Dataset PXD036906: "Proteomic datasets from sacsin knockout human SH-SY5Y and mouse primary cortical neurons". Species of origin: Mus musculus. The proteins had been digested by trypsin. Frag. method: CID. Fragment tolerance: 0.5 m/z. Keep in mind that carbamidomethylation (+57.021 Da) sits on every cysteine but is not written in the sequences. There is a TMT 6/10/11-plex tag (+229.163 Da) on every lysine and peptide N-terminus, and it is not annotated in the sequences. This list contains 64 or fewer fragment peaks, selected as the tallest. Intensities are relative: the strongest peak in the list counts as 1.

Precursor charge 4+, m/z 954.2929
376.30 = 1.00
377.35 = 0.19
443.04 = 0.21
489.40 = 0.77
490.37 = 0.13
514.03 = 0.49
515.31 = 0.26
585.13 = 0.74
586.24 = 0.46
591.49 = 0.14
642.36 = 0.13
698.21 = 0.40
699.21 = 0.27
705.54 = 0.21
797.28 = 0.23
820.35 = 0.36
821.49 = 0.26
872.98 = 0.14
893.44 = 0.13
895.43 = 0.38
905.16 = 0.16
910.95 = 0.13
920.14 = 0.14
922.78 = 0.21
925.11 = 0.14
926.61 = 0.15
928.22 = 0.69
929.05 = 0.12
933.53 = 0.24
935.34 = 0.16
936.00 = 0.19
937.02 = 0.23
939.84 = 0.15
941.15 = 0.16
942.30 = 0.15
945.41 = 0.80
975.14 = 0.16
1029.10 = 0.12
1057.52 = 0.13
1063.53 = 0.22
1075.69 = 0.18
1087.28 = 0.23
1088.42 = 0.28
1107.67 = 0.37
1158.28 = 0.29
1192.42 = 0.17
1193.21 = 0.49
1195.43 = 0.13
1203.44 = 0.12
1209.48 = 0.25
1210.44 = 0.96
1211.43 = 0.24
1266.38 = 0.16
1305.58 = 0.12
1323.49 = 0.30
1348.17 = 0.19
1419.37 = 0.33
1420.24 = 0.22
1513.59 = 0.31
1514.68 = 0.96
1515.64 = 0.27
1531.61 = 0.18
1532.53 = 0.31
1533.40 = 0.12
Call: IPVIENPQYFGITNSQLKPDTFVQHIK
How sure: probable, 90%
Lower-ranked matches: none close
PTMs: only the fixed ones
Chemical formula: C169[13C]12H284N39[15N]3O47
Theoretical neutral mass: 3813.1438 Da
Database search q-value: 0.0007
Species: Mus musculus
Observed mass: 3813.142 Da
Explained peaks:
376.30 = 1.00 y1
377.35 = 0.19 y1 13C
443.04 = 0.21 none
489.40 = 0.77 y2
490.37 = 0.13 y2 13C
514.03 = 0.49 none
515.31 = 0.26 none
585.13 = 0.74 none
586.24 = 0.46 none
591.49 = 0.14 none
642.36 = 0.13 none
698.21 = 0.40 none
699.21 = 0.27 none
705.54 = 0.21 none
797.28 = 0.23 none
820.35 = 0.36 none
821.49 = 0.26 none
872.98 = 0.14 none
893.44 = 0.13 none
895.43 = 0.38 b6
905.16 = 0.16 none
910.95 = 0.13 none
920.14 = 0.14 none
922.78 = 0.21 none
925.11 = 0.14 none
926.61 = 0.15 none
928.22 = 0.69 none
929.05 = 0.12 none
933.53 = 0.24 none
935.34 = 0.16 none
936.00 = 0.19 none
937.02 = 0.23 none
939.84 = 0.15 none
941.15 = 0.16 none
942.30 = 0.15 none
945.41 = 0.80 none
975.14 = 0.16 none
1029.10 = 0.12 none
1057.52 = 0.13 y14++
1063.53 = 0.22 none
1075.69 = 0.18 none
1087.28 = 0.23 none
1088.42 = 0.28 none
1107.67 = 0.37 y15++
1158.28 = 0.29 y26+++
1192.42 = 0.17 none
1193.21 = 0.49 none
1195.43 = 0.13 none
1203.44 = 0.12 none
1209.48 = 0.25 none
1210.44 = 0.96 none
1211.43 = 0.24 none
1266.38 = 0.16 y18++
1305.58 = 0.12 none
1323.49 = 0.30 none
1348.17 = 0.19 y19++ or b20-H2O++
1419.37 = 0.33 none
1420.24 = 0.22 none
1513.59 = 0.31 none
1514.68 = 0.96 none
1515.64 = 0.27 none
1531.61 = 0.18 none
1532.53 = 0.31 none
1533.40 = 0.12 none